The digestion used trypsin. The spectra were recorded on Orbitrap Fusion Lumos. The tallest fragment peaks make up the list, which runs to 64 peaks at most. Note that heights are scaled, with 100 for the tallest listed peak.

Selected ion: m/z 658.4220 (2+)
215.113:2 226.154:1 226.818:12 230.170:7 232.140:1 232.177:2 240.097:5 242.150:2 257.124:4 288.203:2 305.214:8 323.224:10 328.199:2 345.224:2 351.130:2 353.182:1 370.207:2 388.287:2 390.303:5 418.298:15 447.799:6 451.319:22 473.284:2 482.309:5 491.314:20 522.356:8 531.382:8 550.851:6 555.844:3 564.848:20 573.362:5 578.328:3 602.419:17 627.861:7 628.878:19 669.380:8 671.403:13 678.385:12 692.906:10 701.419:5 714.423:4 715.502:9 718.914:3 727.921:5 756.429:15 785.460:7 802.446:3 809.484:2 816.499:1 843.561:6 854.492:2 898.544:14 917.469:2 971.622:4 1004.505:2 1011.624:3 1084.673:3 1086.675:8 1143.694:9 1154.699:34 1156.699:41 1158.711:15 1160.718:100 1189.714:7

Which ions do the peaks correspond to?
- y2 +GR, 232.140
- y3 +L, 345.224
- y4 +Q, 473.284
- y6 +IQ, 714.423
- y7 +A, 785.460
- y8 +L, 898.544
- b1 +[+304.2071]-L, 418.298
- b2 +L, 531.382
- b3 +A, 602.419
- b4 +I, 715.502
- b5 +Q, 843.561
- b6 +Q, 971.622
- y2-NH3, 215.113
- y3-NH3, 328.199
- a1, 390.303
- whole tag, 305.214

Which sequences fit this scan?
[+304.2071]-LLAIQQLGR [very high]

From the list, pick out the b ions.
b1, b2, b3, b4, b5 and b6.